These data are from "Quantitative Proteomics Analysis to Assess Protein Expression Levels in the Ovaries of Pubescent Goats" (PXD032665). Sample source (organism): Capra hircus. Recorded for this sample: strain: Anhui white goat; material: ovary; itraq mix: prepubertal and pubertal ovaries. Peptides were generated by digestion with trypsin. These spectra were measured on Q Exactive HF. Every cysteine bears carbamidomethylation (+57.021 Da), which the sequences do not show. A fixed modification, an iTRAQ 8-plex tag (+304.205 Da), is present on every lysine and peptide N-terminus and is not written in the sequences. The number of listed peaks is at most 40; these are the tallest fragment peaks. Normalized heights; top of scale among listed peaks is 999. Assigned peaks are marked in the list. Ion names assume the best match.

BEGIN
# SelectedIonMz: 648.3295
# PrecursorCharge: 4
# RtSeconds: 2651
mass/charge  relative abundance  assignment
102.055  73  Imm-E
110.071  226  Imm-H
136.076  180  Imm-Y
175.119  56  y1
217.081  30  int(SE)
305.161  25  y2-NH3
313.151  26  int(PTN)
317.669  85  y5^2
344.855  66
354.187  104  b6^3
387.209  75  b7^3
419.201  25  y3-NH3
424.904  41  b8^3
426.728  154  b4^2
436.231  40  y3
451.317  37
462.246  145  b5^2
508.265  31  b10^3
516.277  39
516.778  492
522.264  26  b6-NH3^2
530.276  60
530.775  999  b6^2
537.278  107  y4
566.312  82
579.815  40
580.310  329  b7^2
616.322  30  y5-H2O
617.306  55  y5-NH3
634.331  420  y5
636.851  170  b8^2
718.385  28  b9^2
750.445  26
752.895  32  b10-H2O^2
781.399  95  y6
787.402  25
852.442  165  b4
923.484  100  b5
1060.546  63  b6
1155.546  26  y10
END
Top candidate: FREDAHVLYSSEAFPTNFR
Confidence: 99%
Modifications: only the fixed ones | Theoretical neutral mass: 2589.2919 Da | Error: -1.2 ppm | Matched intensity: 82% | Backbone bonds with an ion: 12 of 18 | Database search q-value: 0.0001 | Measured neutral mass: 2589.289 Da | Stretches of unproven order: F1-D4, S11-A13, N17-F18